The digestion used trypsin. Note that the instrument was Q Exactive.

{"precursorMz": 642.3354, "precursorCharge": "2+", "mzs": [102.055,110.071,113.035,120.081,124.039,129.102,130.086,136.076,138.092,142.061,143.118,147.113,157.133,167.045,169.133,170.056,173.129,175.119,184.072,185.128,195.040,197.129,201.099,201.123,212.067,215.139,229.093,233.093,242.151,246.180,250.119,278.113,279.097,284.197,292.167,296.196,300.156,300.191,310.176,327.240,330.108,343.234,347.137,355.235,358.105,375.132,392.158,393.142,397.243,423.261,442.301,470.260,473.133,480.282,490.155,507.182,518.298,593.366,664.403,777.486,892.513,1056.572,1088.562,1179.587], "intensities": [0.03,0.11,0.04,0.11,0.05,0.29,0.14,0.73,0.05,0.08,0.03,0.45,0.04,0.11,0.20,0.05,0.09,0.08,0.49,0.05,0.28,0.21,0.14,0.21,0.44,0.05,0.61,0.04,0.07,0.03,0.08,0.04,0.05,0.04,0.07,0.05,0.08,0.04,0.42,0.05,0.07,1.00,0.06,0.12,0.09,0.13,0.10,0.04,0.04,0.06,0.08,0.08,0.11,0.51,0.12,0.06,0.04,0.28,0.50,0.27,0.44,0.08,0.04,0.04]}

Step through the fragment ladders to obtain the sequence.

The neutral mass of the precursor (m/z 642.3354, 2+) is 1282.656 Da.

Starting from water plus a proton (19.018), the y series reads from the C-terminus:
y1 147.113: +128.095 = K
y2 310.176: +163.063 = Y
y3 423.261: +113.085 = L/I
y4 480.282: +57.021 = G
y5 593.366: +113.084 = L/I
y6 664.403: +71.037 = A
y7 777.486: +113.083 = L/I
y8 892.513: +115.027 = D
Remainder from the last y ion to MH+: 391.15 = a stretch that the mass alone does not identify

b series, read from the N-terminus, beginning at a proton (1.007):
b2 229.093: +228.086 = a gap that may be M + P, or N + N (this step gives no order)
b3 392.158: +163.065 = Y
b4 507.182: +115.024 = D

Partial sequence: [228.086 Da]YDLALGLYK. L stands for leucine or isoleucine, which have the same mass.

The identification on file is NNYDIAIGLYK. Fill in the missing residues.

Gap 228.086 -> NN (228.086)
Its calculated mass is 1282.656 Da, and the precursor gives 1282.656.

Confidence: 99%
Ion assignments: 136.08 imm Y | 229.09 b2 | 480.28 y4 | 664.40 y6 | 147.11 y1 | 212.07 b2-NH3 | 892.51 y8 | 310.18 y2 | 129.10 y1-H2O | 593.37 y5 | 777.49 y7 | 201.10 a2 | 130.09 y1-NH3 | 375.13 b3-NH3 | 355.24 IAIG internal | 490.16 b4-NH3 | 392.16 b3 | 250.12 NY-CO internal | 300.16 DIA internal | 242.15 AIG internal | 292.17 y2-H2O | 423.26 y3 | 507.18 b4 | 279.10 YD internal | 185.13 IA internal | 284.20 IGL internal | 157.13 IA-CO internal | 278.11 NY internal | 393.14 NYD internal